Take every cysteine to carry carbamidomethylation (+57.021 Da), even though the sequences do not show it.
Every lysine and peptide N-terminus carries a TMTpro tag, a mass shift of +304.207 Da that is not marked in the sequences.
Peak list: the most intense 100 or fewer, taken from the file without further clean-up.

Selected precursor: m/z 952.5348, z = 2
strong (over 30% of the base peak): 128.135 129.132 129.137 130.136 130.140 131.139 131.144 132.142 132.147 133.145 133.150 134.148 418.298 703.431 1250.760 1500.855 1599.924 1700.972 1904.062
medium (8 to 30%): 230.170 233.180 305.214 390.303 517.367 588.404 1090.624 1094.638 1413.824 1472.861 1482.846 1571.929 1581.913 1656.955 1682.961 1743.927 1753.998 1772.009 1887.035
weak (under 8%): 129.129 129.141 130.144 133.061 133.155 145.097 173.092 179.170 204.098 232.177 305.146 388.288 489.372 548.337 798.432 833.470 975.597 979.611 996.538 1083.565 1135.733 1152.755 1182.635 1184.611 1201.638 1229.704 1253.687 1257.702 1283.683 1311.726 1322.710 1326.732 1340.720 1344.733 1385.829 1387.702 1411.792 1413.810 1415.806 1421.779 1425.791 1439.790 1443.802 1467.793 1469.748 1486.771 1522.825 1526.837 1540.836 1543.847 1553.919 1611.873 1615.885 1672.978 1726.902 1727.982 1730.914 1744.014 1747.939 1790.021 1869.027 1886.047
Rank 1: IVADKDYSVTAN (prob. 99%)
Formula: C72[13C]14H140N16[15N]4O27
Calculated mass: 1903.0548 Da
Mass error: +0.1 ppm
Share of listed intensity explained: 86%
Cleavages seen: 11 of 11
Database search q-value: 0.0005
From protein: L-lactate dehydrogenase B chain (Ldhb, P42123)
Specificity: one end was not made by the enzyme
Residues whose order the peaks leave open: none
Marked peaks:
204.098 → y2
305.146 → y3
1201.638 → y8
1387.702 → y10
1486.771 → y11
418.298 → b1
517.367 → b2
588.404 → b3
703.431 → b4
1135.733 → b5
1250.760 → b6
1413.824 → b7
1500.855 → b8
1599.924 → b9
1700.972 → b10
1772.009 → b11
1184.611 → y8-NH3
1469.748 → y11-NH3
1482.846 → b8-H2O
1581.913 → b9-H2O
1682.961 → b10-H2O
1753.998 → b11-H2O
390.303 → a1
489.372 → a2
1385.829 → a7
1472.861 → a8
1571.929 → a9
1672.978 → a10
1744.014 → a11
1904.062 → prec
145.097 → TA-CO internal
173.092 → TA internal
548.337 → DK internal
798.432 → KDYS internal
305.214 → intact tag
128.135 → reporter ion
129.129 → reporter ion
129.132 → reporter ion
129.137 → reporter ion
129.141 → reporter ion
130.136 → reporter ion
130.140 → reporter ion
130.144 → reporter ion
131.139 → reporter ion
131.144 → reporter ion
132.142 → reporter ion
132.147 → reporter ion
133.145 → reporter ion
133.150 → reporter ion
133.155 → reporter ion
134.148 → reporter ion

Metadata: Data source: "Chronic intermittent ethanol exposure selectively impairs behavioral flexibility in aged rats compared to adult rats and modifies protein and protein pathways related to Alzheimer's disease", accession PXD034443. The sample material stems from Rattus norvegicus. Sample details: material: hippocampus; time: aged (70 weeks old at start); tmt mix: ethanol gavage and water gavage rats; fraction: 4. The protease used was trypsin. Acquisition instrument: Q Exactive HF.